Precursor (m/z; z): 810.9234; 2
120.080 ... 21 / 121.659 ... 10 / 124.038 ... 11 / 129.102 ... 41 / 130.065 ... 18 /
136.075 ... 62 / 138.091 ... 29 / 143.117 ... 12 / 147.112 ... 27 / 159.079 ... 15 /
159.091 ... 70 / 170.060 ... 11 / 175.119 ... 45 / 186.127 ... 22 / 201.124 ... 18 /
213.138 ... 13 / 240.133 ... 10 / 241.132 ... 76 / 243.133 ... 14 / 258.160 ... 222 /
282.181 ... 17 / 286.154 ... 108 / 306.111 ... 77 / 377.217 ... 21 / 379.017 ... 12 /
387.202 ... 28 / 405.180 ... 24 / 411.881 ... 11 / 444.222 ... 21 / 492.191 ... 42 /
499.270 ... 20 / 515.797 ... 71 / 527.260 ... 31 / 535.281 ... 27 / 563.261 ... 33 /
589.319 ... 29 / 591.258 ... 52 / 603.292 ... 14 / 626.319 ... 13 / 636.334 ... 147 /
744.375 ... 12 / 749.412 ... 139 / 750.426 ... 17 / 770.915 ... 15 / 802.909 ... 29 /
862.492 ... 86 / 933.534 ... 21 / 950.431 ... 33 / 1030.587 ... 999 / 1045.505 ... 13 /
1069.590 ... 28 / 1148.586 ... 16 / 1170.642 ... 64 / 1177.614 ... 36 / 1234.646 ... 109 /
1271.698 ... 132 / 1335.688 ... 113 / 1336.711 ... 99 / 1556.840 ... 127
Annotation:
y1 +R: 175.119
y3 +TT: 377.217
y5 +SA: 535.281
y6 +T: 636.334
y7 +L: 749.412
y8 +L: 862.492
y9 +A: 933.534
y10 +P: 1030.587
y10^2+: 515.797
y11 +M[+15.9949]: 1177.614
y11^2+: 589.319
y12 +G: 1234.646
y13 +T: 1335.688
b2 +WV: 286.154
b3 +T: 387.202
b4 +G: 444.222
b5 +M[+15.9949]: 591.258
y12-64: 1170.642
y13-64: 1271.698
b5-64: 527.260
a2: 258.160
a5: 563.261
int VT: 201.124
int PAL: 282.181
int TGM[+15.9949]: 306.111
int VTGM[+15.9949]: 405.180
imm W: 159.091
Leading candidate: WVTGM[+15.9949]PALLTSATTR
Est. probability: 99%
Close rivals: none
Mods: oxidation on M5
Monoisotopic mass: 1619.8341 Da
Matched intensity: 75%
From protein: DUF4374 domain-containing protein (SAMN05444388_10724, A0A1M5QH71)
Species: Flavobacterium johnsoniae
Order taken from the database: W1-V2, S11-A12

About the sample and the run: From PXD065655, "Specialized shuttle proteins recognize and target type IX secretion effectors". The sample was sourced from Flavobacterium johnsoniae. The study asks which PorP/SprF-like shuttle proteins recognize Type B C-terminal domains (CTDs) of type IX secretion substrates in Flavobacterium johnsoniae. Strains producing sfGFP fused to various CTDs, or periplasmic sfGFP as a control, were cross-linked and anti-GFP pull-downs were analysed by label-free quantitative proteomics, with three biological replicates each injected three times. The sample: strain: CJ1827 (streptomycin-resistant derivative of ATCC 17061); material: cell lysate; medium: Casitone Yeast Extract (CYE); extract: anti-GFP co-immunoprecipitation after DSSO cross-linking. Protease for the digest: trypsin. The mass spectrometer used for acquisition was Q Exactive Plus. Processing: isotope clusters collapsed and converted to charge 1; other peaks left as measured.